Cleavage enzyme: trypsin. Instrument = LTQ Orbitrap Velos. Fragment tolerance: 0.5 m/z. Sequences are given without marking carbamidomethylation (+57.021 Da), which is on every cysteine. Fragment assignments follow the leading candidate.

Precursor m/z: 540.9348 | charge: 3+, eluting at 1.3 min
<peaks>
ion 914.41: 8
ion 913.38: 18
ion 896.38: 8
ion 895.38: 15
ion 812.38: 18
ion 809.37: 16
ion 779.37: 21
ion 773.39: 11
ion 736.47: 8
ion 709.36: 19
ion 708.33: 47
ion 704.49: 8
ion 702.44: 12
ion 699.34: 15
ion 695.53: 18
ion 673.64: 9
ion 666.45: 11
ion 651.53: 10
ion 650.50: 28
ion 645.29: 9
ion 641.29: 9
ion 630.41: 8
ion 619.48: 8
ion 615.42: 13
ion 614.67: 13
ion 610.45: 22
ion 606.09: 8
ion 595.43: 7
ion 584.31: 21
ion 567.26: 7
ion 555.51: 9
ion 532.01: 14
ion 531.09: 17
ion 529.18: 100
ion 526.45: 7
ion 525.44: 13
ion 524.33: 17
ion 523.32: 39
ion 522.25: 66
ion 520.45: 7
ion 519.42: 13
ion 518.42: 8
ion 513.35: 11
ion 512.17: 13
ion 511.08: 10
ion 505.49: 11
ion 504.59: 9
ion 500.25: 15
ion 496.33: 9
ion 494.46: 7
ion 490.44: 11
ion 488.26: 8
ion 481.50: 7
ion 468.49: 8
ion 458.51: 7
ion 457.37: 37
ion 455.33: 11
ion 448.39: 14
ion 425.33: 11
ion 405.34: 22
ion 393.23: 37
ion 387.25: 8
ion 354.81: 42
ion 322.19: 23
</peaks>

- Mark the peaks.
  322.19 (y(2)), 393.23 (y(3)), 522.25 (y(4)), 708.33 (y(5)), 354.81 (y(5)++), 809.37 (y(6)), 405.34 (y(6)++), 519.42 (y(8)++), 619.48 (y(10)++), 704.49 (y(12)++), 455.33 (b(5)), 584.31 (b(6)), 699.34 (b(7)), 812.38 (b(8)), 913.38 (b(9)), 457.37 (b(9)++), 650.50 (b(12)++), 567.26 (b(6)-NH3), 448.39 (b(9)-H2O++), 709.36 (y(5) iso1), 914.41 (b(9) iso1)

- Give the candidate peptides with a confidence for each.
  #1 VNGIAEDLTWEAFR, near certain, 99%

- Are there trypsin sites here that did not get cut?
  Missed cleavages: none.